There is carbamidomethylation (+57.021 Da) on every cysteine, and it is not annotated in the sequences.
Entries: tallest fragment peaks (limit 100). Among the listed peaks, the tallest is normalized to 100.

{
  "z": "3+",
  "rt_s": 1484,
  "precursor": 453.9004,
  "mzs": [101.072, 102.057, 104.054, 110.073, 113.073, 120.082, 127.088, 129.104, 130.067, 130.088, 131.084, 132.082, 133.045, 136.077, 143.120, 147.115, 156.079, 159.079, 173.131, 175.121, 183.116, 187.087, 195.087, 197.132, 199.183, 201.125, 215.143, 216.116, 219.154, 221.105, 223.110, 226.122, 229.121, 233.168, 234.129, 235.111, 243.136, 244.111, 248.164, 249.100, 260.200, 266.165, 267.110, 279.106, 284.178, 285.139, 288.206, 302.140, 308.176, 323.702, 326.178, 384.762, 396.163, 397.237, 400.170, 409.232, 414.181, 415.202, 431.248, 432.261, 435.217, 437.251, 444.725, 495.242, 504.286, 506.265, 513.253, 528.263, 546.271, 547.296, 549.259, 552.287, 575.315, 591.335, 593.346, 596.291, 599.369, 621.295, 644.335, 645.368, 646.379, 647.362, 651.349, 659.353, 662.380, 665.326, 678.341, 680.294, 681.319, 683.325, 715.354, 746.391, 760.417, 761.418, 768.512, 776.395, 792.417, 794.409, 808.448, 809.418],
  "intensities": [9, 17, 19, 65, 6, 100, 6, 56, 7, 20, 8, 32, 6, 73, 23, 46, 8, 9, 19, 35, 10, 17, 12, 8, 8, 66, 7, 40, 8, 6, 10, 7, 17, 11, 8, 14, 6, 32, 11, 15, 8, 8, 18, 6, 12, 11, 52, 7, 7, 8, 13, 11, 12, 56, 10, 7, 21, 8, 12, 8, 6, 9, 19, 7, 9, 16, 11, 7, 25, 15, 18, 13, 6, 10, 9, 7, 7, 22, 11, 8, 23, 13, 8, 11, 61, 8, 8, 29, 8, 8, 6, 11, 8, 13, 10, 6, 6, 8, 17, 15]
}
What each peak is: 147.115 (y1 +K); 284.178 (y2 +H); 431.248 (y3 +F); 546.271 (y4 +D); 659.353 (y5 +L); 746.391 (y6 +S); 547.296 (y9 2+ +FVT); 267.110 (b2 +EH); 414.181 (b3 +F); 513.253 (b4 +V); 129.104 (y1-H2O); 130.088 (y1-NH3); 266.165 (y2-H2O); 528.263 (y4-H2O); 249.100 (b2-H2O); 396.163 (b3-H2O); 495.242 (b4-H2O); 596.291 (b5-H2O); 683.325 (b6-H2O); 102.057 (a1); 110.073 (imm. H); 120.082 (imm. F)
Top candidate: EHFVTSLDFHK, 99%
Formula: C63H90N16O18 | Precursor error: +12.8 ppm | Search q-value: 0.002 | Protein's organism: Homo sapiens | Specificity: one end was not made by the enzyme | Order not fixed by the main ion series: E1-H2

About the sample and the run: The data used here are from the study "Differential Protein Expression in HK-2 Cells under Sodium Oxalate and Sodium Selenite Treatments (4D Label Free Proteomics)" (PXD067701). Sample origin: Homo sapiens. The sample: strain: HK-2; material: cells. Digested with trypsin. Acquired on Q Exactive with HCD.